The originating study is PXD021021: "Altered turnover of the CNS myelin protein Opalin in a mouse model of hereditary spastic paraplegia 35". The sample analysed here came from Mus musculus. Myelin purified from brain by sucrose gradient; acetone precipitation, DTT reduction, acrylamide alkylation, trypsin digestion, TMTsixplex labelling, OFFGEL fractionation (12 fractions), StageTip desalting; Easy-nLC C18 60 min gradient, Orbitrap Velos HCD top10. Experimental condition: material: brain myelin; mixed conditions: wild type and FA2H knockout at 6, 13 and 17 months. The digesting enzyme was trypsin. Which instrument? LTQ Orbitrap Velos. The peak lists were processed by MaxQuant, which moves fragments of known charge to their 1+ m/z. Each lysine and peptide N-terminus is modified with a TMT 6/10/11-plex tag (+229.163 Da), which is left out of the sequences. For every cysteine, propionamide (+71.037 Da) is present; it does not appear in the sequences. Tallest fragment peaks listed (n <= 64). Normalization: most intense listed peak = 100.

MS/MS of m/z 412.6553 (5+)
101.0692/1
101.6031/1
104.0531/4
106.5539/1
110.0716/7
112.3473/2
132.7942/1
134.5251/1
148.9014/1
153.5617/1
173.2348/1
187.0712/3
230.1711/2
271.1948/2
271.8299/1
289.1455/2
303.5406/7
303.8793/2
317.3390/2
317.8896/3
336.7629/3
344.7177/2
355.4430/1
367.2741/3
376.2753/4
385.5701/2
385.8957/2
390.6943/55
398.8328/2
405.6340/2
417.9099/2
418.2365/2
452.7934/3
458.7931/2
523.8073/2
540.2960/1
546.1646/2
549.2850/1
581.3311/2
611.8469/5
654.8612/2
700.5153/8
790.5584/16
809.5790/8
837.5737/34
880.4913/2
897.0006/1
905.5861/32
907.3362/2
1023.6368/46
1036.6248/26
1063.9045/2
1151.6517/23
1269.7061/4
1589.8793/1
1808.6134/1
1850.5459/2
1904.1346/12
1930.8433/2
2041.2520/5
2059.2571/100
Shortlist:
- KIHADMDGKK (99%)
Modifications: only the fixed ones | Chemical formula: C80[13C]16H163N19[15N]4O23S | Theoretical neutral mass: 2058.2431 Da | Explained intensity: 71% | Backbone bonds with an ion: 8 of 9 | Taxon: Mus musculus | Neutral mass: 2058.240 Da | Residues the ladder does not order: K1-I2
Fragment annotation:
101.0692/1 <unassigned>
101.6031/1 <unassigned>
104.0531/4 <imm. M>
106.5539/1 <unassigned>
110.0716/7 <imm. H>
112.3473/2 <unassigned>
132.7942/1 <unassigned>
134.5251/1 <unassigned>
148.9014/1 <unassigned>
153.5617/1 <unassigned>
173.2348/1 <unassigned>
187.0712/3 <internal-AD>
230.1711/2 <cleaved tag>
271.1948/2 <unassigned>
271.8299/1 <unassigned>
289.1455/2 <unassigned>
303.5406/7 <b4^3>
303.8793/2 <unassigned>
317.3390/2 <unassigned>
317.8896/3 <unassigned>
336.7629/3 <unassigned>
344.7177/2 <unassigned>
355.4430/1 <unassigned>
367.2741/3 <y2^2>
376.2753/4 <y1>
385.5701/2 <unassigned>
385.8957/2 <unassigned>
390.6943/55 <unassigned>
398.8328/2 <unassigned>
405.6340/2 <unassigned>
417.9099/2 <unassigned>
418.2365/2 <unassigned>
452.7934/3 <unassigned>
458.7931/2 <unassigned>
523.8073/2 <unassigned>
540.2960/1 <unassigned>
546.1646/2 <unassigned>
549.2850/1 <unassigned>
581.3311/2 <unassigned>
611.8469/5 <y7^2>
654.8612/2 <b8-H2O^2>
700.5153/8 <b2>
790.5584/16 <y3>
809.5790/8 <a3>
837.5737/34 <b3>
880.4913/2 <unassigned>
897.0006/1 <unassigned>
905.5861/32 <y4>
907.3362/2 <unassigned>
1023.6368/46 <b5>
1036.6248/26 <y5>
1063.9045/2 <unassigned>
1151.6517/23 <y6>
1269.7061/4 <b7>
1589.8793/1 <unassigned>
1808.6134/1 <unassigned>
1850.5459/2 <unassigned>
1904.1346/12 <unassigned>
1930.8433/2 <unassigned>
2041.2520/5 <unassigned>
2059.2571/100 <parent>